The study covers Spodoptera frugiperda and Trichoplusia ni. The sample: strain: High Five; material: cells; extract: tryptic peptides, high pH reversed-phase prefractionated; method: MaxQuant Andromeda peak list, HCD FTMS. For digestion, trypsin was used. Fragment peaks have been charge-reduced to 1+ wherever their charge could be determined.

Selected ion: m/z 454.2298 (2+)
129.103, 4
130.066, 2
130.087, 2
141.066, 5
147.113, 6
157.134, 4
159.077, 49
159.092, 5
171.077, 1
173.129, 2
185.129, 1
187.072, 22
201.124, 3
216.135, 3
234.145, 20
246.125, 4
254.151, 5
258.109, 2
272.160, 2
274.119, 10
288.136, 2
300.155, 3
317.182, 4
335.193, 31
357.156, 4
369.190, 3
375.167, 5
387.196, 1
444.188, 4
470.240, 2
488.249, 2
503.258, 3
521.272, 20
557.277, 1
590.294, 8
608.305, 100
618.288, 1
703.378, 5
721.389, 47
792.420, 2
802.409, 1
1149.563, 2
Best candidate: DAISWTSK 99%
Molecular formula: C40H62N10O14
Error: +0.4 ppm
Matched intensity: 92%
Backbone bonds with an ion: 7 of 7
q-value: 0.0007
Taxon: Trichoplusia ni
Neutral mass: 906.445 Da
Order not fixed by the main ion series: none
Annotation: y1 at 147.113 | y2 at 234.145 | y3 at 335.193 | y4 at 521.272 | y5 at 608.305 | y6 at 721.389 | y7 at 792.420 | b2 at 187.072 | b3 at 300.155 | y1-H2O at 129.103 | y1-NH3 at 130.087 | y2-H2O at 216.135 | y3-H2O at 317.182 | y4-H2O at 503.258 | y5-H2O at 590.294 | y6-H2O at 703.378 | a2 at 159.077 | a3 at 272.160 | int AI-CO at 157.134 | int IS-CO at 173.129 | int AI at 185.129 | int IS at 201.124 | int SW-CO at 246.125 | int SW at 274.119 | int WT at 288.136 | int SWT-H2O at 357.156 | int SWT at 375.167 | int ISWT at 488.249 | imm(W) at 159.092